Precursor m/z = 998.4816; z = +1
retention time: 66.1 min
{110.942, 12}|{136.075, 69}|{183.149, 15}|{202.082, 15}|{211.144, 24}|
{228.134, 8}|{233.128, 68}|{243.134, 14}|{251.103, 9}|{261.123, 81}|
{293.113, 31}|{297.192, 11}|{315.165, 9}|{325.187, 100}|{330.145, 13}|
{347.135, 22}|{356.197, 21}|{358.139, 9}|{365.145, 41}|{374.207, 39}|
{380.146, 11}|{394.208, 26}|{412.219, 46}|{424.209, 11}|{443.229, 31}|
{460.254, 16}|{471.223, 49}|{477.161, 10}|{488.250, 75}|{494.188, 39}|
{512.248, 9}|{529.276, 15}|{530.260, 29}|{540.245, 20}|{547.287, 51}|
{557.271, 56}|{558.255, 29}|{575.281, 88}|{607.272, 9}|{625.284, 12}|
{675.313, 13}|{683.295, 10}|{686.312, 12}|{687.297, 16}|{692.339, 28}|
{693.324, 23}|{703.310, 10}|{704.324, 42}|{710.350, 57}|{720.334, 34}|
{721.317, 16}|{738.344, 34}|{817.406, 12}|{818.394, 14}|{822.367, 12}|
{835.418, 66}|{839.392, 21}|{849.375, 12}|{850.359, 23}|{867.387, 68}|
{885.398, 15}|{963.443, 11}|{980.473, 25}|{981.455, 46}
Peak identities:
  136.075 Y immonium
  183.149 int(PL-CO)
  202.082 int(NS)
  211.144 int(PL)
  228.134 int(LN)
  233.128 a2
  243.134 y2-H2O
  251.103 int(SY)
  261.123 b2
  293.113 int(YE)
  315.165 int(LNS)
  325.187 int(PLN)
  347.135 int(NSY-H2O)
  365.145 int(NSY)
  374.207 b3
  380.146 int(SYE)
  412.219 int(PLNS)
  424.209 y3
  460.254 a4
  471.223 b4-NH3
  488.250 b4
  494.188 int(NSYE)
  547.287 a5
  557.271 b5-H2O
  558.255 b5-NH3
  575.281 b5
  607.272 y5-H2O
  625.284 y5
  704.324 int(PLNSYE)
  710.350 a6
  720.334 b6-H2O
  721.317 b6-NH3
  738.344 b6
  817.406 y7-H2O
  818.394 y7-NH3
  835.418 y7
  839.392 a7
  849.375 b7-H2O
  850.359 b7-NH3
  867.387 b7
  980.473 precursor-H2O
  981.455 precursor-NH3
Interpretation: YPLNSYEL
Chance of being right: 99%
Also possible: none in contention
Molecular formula: C47H67N9O15
Monoisotopic mass: 997.4757 Da
Share of listed intensity explained: 81%
Backbone bonds with an ion: 7 of 7
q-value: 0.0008
Protein's organism: Homo sapiens
Observed mass: 997.474 Da
Stretches of unproven order: none

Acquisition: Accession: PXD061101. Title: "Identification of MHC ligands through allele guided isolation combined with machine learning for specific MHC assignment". Sample from Homo sapiens. Recorded for this sample: strain: LP-1; material: cell line MHC class I immunopeptides; extract: 20% acetonitrile C18 elution. No protease was added before measurement. For these measurements the instrument was Q Exactive and fragmentation was done by HCD.